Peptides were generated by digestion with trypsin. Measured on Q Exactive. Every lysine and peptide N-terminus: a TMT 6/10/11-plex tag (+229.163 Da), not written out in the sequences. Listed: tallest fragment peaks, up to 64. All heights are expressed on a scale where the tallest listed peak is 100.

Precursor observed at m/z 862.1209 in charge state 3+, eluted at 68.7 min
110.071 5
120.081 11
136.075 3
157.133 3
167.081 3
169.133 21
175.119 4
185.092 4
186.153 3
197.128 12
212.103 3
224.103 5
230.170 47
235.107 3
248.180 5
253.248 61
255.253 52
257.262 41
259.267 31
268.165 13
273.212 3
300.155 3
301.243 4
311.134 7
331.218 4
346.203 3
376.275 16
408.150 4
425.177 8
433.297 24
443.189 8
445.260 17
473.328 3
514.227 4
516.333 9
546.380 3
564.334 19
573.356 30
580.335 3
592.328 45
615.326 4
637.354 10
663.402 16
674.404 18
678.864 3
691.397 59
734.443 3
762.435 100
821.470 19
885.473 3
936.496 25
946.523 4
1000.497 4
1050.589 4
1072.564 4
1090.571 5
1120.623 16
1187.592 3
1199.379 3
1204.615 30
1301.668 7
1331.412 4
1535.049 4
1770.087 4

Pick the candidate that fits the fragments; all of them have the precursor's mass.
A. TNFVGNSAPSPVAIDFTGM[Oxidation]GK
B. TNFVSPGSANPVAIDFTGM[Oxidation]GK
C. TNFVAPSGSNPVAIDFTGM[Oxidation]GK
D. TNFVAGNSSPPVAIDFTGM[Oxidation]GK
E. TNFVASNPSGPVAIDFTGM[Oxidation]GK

C; TNFVAPSGSNPVAIDFTGM[Oxidation]GK. A count of matched b and y ions gives 12 for A, 13 for B, 15 for C, 13 for D and 13 for E.

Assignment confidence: very high
Marked peaks:
762.44	b5
691.40	b4
230.17	whole tag
592.33	b3
573.36	y4-CH4SO
1204.62	b10
936.50	y7-CH4SO
433.30	y2
169.13	int PV-CO
564.33	a3
821.47	y6-CH4SO
674.40	y5-CH4SO
445.26	b2
1120.62	y9-CH4SO
663.40	a4
376.28	y1
268.17	int VAP
197.13	int PV
120.08	imm. F
637.35	y4
516.33	y3-CH4SO
443.19	int PSGSN
1301.67	b11
1090.57	b9
185.09	int PS
331.22	b1
946.52	b7
1000.50	y7
1072.56	b9-H2O
212.10	int NP
167.08	int PS-H2O
885.47	y6
734.44	a5
1187.59	b10-NH3
300.16	int AID
580.34	y3